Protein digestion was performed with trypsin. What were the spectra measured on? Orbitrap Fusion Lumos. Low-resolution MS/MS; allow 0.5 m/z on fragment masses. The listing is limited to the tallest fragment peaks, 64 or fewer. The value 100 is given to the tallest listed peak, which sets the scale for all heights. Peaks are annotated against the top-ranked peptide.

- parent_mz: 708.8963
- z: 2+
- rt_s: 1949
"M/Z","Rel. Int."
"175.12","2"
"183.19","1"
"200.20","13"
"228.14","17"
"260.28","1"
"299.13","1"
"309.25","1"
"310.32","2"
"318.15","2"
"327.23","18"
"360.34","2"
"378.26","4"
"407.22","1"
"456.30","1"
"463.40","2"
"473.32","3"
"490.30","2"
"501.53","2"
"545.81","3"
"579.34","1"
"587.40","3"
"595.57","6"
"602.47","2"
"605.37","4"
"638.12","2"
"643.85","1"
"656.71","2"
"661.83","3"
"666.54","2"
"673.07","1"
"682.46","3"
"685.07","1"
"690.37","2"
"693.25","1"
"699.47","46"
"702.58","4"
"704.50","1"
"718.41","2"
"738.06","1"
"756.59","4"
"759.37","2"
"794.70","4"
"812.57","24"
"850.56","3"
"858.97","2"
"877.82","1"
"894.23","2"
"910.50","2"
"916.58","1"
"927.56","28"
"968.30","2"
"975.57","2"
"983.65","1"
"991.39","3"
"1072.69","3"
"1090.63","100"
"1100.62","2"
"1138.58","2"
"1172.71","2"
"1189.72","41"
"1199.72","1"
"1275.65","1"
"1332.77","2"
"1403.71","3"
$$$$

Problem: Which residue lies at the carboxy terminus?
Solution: Arginine [R].

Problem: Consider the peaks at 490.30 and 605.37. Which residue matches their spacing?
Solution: The difference is 115.07, which corresponds to aspartate (D), residue mass 115.03.

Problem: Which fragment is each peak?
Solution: 175.12 = y1 | 200.20 = a2 | 228.14 = b2 | 309.25 = b3-H2O | 310.32 = b3-NH3 | 327.23 = b3 | 490.30 = b4 | 545.81 = y9 2+ | 587.40 = b5-H2O | 595.57 = y10 2+ | 602.47 = y5 | 605.37 = b5 | 682.46 = y6-NH3 | 690.37 = a6 | 699.47 = y6 | 718.41 = b6 | 812.57 = y7 | 927.56 = y8 | 1072.69 = y9-H2O | 1090.63 = y9 | 1189.72 = y10

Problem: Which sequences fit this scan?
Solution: NLVYDIPEIGKR - firm

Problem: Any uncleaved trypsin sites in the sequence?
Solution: The missed-cleavage count is 1, with no cut after K11.

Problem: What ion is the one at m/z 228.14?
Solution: The ion b2 accounts for m/z 228.14: the first 2 residues (NL), charge 1+.